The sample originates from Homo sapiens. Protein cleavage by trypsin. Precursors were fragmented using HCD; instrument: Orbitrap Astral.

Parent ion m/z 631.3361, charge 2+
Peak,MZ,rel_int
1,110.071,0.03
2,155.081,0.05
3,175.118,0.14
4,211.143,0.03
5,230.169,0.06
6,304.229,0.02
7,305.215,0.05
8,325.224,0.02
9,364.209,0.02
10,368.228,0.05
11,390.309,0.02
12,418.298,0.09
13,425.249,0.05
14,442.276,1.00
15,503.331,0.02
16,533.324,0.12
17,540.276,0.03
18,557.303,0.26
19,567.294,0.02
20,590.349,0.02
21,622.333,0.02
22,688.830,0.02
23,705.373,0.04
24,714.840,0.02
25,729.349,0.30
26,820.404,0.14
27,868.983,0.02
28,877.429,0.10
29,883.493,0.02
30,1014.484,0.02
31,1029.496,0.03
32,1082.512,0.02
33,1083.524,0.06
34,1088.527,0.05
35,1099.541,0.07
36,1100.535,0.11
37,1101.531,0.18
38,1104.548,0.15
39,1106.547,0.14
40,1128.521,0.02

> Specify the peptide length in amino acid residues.
It contains 9 residues.

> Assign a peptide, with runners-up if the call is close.
#1 (tmtpro)-LDGDDGPLR (confident)

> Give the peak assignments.
y1	175.118
y4	442.276
y5	557.303
y7	729.349
b1	418.298
b2	533.324
b3	590.349
b4	705.373
b5	820.404
b6	877.429
y3-NH3	368.228
y4-NH3	425.249
y5-NH3	540.276
a1	390.309
precursor-H2O++	622.333
int(GP)	155.081
int(PL)	211.143
tag ion	305.215

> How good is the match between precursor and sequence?
That is an error of -4.6 ppm, since the calculated m/z is 631.3390.